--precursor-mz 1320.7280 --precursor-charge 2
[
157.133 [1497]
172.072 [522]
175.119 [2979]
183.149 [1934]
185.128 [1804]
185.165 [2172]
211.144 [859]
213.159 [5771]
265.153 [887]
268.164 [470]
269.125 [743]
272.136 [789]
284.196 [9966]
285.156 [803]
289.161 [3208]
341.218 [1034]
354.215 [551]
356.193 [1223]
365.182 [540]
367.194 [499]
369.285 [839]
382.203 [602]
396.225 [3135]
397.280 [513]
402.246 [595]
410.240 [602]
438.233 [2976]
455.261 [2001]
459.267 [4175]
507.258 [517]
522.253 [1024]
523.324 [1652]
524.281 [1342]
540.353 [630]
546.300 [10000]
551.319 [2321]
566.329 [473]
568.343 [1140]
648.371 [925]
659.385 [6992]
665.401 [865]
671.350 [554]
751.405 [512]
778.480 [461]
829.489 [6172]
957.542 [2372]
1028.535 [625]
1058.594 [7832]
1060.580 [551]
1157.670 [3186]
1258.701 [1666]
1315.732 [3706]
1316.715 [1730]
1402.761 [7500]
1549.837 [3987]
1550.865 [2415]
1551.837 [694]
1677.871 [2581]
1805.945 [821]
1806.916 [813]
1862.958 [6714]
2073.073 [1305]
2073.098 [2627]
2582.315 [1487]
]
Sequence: VIAIGNPLGQQFSGTVTQGIISGLNR
ID confidence: 0.99
Modifications: none | Molecular formula: C116H194N34O36 | Intensity explained: 84% | Bonds covered: 22 of 25 | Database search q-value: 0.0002
Peak identities:
[
157.133 [1497] <int IA-CO>
172.072 [522] <int GN>
175.119 [2979] <y1>
183.149 [1934] <int PL-CO>
185.128 [1804] <int IA>
185.165 [2172] <a2>
211.144 [859] <int PL>
213.159 [5771] <b2>
265.153 [887] <?>
268.164 [470] <int PLG>
269.125 [743] <int GNP>
272.136 [789] <y2-NH3>
284.196 [9966] <b3>
285.156 [803] <int IGN>
289.161 [3208] <y2>
341.218 [1034] <?>
354.215 [551] <?>
356.193 [1223] <int AIGN>
365.182 [540] <?>
367.194 [499] <?>
369.285 [839] <a4>
382.203 [602] <?>
396.225 [3135] <int PLGQ>
397.280 [513] <b4>
402.246 [595] <y3>
410.240 [602] <?>
438.233 [2976] <?>
455.261 [2001] <?>
459.267 [4175] <y4>
507.258 [517] <?>
522.253 [1024] <?>
523.324 [1652] <?>
524.281 [1342] <int PLGQQ>
540.353 [630] <a6>
546.300 [10000] <y5>
551.319 [2321] <b6-NH3>
566.329 [473] <?>
568.343 [1140] <b6>
648.371 [925] <b7-NH3>
659.385 [6992] <y6>
665.401 [865] <b7>
671.350 [554] <int PLGQQF>
751.405 [512] <?>
778.480 [461] <b8>
829.489 [6172] <y8>
957.542 [2372] <y9>
1028.535 [625] <y20-NH3^2>
1058.594 [7832] <y10>
1060.580 [551] <?>
1157.670 [3186] <y11>
1258.701 [1666] <y12>
1315.732 [3706] <y13>
1316.715 [1730] <?>
1402.761 [7500] <y14>
1549.837 [3987] <y15>
1550.865 [2415] <?>
1551.837 [694] <?>
1677.871 [2581] <y16>
1805.945 [821] <y17>
1806.916 [813] <?>
1862.958 [6714] <y18>
2073.073 [1305] <?>
2073.098 [2627] <y20>
2582.315 [1487] <?>
]

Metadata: Biological source: Bacillus subtilis subsp. subtilis str. 168. Sample conditions: strain: 168. Peptides were generated by digestion with trypsin. The mass spectrometer used for acquisition was Q Exactive.